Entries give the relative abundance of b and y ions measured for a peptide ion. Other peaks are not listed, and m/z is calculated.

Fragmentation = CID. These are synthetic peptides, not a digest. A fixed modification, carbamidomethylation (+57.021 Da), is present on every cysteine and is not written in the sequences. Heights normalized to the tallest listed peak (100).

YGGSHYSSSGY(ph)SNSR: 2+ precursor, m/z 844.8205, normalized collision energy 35
262.151	2	y2
376.194	2	y3
463.226	12	y4
502.204	27	b5
613.711	2	b11++
662.751	38	y11++
665.268	55	b6
706.256	12	y5
714.249	1	b13++
734.778	28	y13++
752.300	25	b7
757.765	1	b14++
763.277	38	y6
839.332	1	b8
850.309	3	y7
926.364	12	b9
937.341	36	y8
983.385	3	b10
1024.373	100	y9
1187.437	53	y10
1226.415	6	b11
1313.447	1	b12
1324.495	4	y11
1427.490	4	b13
1514.522	2	b14

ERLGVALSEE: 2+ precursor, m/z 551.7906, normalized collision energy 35
277.103	10	y2
278.166	3	b5++
286.151	13	b2
313.685	4	b6++
364.135	53	y3
370.227	10	b7++
399.235	9	b3
413.743	16	b8++
456.257	19	b4
477.219	36	y4
478.264	33	b9++
487.269	9	y9++
626.362	24	b6
647.325	11	y6
704.346	14	y7
739.446	100	b7
817.430	13	y8
826.478	33	b8
955.521	29	b9

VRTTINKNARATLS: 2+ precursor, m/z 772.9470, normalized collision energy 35
256.177	10	b2
357.224	5	b3
458.272	5	b4
464.272	2	b8++
487.773	27	y9++
499.791	2	b9++
544.315	7	y10++
547.320	15	y5
571.356	17	b5
577.841	59	b10++
594.838	5	y11++
613.360	20	b11++
618.357	15	y6
645.362	7	y12++
663.884	20	b12++
685.399	29	b6
720.426	100	b13++
723.413	15	y13++
732.400	37	y7
813.494	12	b7
860.495	17	y8
927.537	12	b8
974.538	32	y9
998.574	7	b9
1087.622	17	y10
1188.670	17	y11
1289.717	51	y12

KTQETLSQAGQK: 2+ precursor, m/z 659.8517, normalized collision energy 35
230.150	14	b2
275.171	9	y2
332.193	19	y3
358.208	3	b3
403.230	31	y4
416.730	1	y8++
458.740	3	b8++
487.251	12	b4
494.259	2	b9++
522.770	2	b10++
531.289	14	y5
545.280	9	y10++
586.799	11	b11++
588.299	12	b5
595.804	13	y11++
618.321	75	y6
701.383	24	b6
731.405	38	y7
788.415	17	b7
832.452	67	y8
916.473	17	b8
961.495	63	y9
987.511	20	b9
1044.532	14	b10
1089.553	60	y10
1172.591	48	b11
1190.601	100	y11